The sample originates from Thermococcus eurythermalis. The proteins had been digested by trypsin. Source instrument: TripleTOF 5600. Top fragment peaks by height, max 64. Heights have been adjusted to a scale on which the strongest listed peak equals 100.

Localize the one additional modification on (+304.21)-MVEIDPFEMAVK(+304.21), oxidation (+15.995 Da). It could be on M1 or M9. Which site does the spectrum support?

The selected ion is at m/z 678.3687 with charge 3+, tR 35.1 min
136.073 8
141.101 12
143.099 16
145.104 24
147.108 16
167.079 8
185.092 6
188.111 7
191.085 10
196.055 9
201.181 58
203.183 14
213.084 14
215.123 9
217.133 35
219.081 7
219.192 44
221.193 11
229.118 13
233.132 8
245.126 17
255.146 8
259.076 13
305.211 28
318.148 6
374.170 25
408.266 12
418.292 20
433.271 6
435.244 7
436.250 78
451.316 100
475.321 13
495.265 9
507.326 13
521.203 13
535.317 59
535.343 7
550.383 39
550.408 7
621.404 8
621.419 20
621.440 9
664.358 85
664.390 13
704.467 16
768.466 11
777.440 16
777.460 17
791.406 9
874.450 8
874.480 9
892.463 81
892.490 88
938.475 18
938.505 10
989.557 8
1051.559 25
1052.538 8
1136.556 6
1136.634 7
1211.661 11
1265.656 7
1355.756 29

The ion evidence from b1 at 436.250, b3 at 664.358 and b5 at 892.463 matches a modified M9 and not a modification on M1. The modification is assigned to M9: (+304.21)-MVEIDPFEM(+15.99)AVK(+304.21).

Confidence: 0.99
Peak labels:
y1	451.316
y2	550.383
y3	621.419
y4	768.466
b1	436.250
b2	535.317
b3	664.358
b4	777.440
b5	892.463
b5-H2O	874.450
a2	507.326
int(M(+15.99)AV)	318.148
int(PFE)	374.170
int(PFEM(+15.99))	521.203
tag ion	305.211